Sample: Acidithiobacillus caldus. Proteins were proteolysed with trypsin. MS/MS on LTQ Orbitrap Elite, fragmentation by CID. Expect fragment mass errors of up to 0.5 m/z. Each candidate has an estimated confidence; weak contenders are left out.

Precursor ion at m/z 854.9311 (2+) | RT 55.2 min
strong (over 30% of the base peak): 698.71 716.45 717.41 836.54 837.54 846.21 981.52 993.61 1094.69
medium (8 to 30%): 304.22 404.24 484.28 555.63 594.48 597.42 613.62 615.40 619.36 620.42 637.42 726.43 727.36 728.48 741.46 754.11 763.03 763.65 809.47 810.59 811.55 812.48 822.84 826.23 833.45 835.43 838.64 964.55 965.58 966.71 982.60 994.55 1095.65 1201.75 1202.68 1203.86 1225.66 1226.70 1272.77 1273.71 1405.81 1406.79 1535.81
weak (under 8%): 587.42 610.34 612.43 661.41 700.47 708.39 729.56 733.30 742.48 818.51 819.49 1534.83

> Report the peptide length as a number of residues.
It contains 14 residues.

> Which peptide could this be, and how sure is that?
ALEGLMLQHPWEER (0.99)

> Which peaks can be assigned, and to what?
304.22 -> y2+, 484.28 -> b5+, 587.42 -> a6+, 597.42 -> b6-H2O+, 613.62 -> y9++, 615.40 -> b6+, 619.36 -> y4+, 698.71 -> y11++, 700.47 -> a7+, 716.45 -> y5+, 717.41 -> y5+ M+1, 728.48 -> b7+, 729.56 -> b7+ M+1, 754.11 -> y12-H2O++, 763.03 -> y12++, 810.59 -> y13-H2O++, 819.49 -> y13++, 835.43 -> y6-H2O+, 846.21 -> prec-H2O++, 965.58 -> a9+, 981.52 -> y7+, 982.60 -> y7+ M+1, 993.61 -> b9+, 994.55 -> b9+ M+1, 1094.69 -> y8+, 1095.65 -> y8+ M+1, 1225.66 -> y9+, 1226.70 -> y9+ M+1, 1405.81 -> b12+, 1406.79 -> b12+ M+1, 1534.83 -> b13+

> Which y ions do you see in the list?
y2, y4, y5, y7, y8, y9, y11, y12 and y13.